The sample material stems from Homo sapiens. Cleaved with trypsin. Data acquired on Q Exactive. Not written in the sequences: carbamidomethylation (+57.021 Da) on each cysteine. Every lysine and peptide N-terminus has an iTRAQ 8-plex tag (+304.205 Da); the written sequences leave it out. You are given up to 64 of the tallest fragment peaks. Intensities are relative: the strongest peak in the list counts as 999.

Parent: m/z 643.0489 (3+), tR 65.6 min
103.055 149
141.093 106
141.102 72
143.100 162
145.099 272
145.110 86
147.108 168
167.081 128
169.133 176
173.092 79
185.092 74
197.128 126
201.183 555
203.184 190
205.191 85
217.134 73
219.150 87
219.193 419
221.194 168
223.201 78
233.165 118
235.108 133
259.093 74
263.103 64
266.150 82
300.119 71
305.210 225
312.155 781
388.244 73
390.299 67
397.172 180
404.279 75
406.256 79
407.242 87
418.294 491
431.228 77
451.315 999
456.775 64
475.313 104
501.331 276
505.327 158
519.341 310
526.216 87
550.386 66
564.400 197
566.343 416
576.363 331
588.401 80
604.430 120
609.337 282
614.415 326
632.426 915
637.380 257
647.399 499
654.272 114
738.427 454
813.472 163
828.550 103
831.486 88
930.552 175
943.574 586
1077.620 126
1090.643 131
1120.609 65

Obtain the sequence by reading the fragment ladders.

Neutral mass 1926.125 Da (precursor m/z 643.0489, 3+).

y ladder, read from the C-terminal end, beginning with water plus a proton (19.018):
y1 451.315: +432.297 = K(+304.21)
y2 566.343: +115.028 = D
y3 637.380: +71.037 = A
y4 738.427: +101.047 = T
From the end of the y ladder to the whole peptide (MH+): 1188.71 = a gap, not read here

Here is the b series, read from the N-terminus and starting from a proton (1.007):
b1 418.294: +417.287 = L/I with the terminal +304.21
b2 519.341: +101.047 = T
b3 632.426: +113.085 = L/I
b5 828.550: +196.124 = a mass that would fit P + V
b6 943.574: +115.024 = D
b7 1090.643: +147.069 = F

The complement of y 738.427 lies 99.07 from b 1090.643: V

Together the steps give LTL{196.124}DFVTADK, with each open stretch written as its mass. Mass does not tell L from I, so L stands for either.

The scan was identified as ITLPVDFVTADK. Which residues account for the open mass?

PV weighs 196.121, for the gap of 196.124.
Its calculated mass is 1926.129 Da, and the precursor gives 1926.125.

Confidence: very high
What each peak is: 451.315 y1; 632.426 b3; 312.155 internal PVD; 943.574 b6; 418.294 b1; 738.427 y4; 566.343 y2; 614.415 b3-H2O; 519.341 b2; 501.331 b2-H2O; 637.380 y3; 305.210 whole tag; 169.133 internal PV-CO; 235.108 internal DF-CO; 1090.643 b7; 197.128 internal PV; 604.430 a3; 828.550 b5; 173.092 internal TA; 390.299 a1; 263.103 internal DF